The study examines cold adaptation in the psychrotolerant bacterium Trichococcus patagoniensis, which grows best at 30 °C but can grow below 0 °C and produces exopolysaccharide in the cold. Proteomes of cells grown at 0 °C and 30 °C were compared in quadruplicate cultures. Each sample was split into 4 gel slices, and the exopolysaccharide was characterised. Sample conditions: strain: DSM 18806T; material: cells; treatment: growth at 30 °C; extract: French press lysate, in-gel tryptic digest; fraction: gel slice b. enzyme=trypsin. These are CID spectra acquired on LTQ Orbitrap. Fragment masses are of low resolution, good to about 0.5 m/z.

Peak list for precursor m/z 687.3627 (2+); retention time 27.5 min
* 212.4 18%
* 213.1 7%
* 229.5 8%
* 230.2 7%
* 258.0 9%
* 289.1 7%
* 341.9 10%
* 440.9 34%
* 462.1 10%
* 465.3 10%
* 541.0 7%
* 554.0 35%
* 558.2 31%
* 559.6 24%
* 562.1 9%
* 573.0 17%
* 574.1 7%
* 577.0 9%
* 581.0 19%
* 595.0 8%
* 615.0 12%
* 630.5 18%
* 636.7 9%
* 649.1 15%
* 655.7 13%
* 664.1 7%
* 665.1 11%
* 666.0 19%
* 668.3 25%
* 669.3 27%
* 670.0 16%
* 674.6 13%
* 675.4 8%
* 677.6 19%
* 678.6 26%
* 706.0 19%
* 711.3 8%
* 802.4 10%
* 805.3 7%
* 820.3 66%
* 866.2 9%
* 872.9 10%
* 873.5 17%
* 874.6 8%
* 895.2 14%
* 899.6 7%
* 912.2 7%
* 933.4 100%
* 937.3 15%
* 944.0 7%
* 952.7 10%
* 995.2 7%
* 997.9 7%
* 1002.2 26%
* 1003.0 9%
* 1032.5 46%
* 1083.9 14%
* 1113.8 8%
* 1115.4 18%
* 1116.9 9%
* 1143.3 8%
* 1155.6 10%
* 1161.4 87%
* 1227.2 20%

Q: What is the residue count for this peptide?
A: 12 residues in total.

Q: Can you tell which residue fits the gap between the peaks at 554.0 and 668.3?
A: It works out to 114.3, which fits asparagine (N) (residue mass 114.0).

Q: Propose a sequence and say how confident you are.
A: IVEVLNEDSDLK
Probability: 0.99

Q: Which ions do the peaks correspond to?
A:
- b2, 213.1
- b3, 341.9
- b4, 440.9
- y4, 462.1
- b5, 554.0
- y5, 577.0
- b6, 668.3
- y6, 706.0
- y7, 820.3
- b8-NH3, 895.2
- b8, 912.2
- y8, 933.4
- y9, 1032.5
- y10-H2O, 1143.3
- y10, 1161.4

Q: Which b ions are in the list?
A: b2, b3, b4, b5, b6 and b8.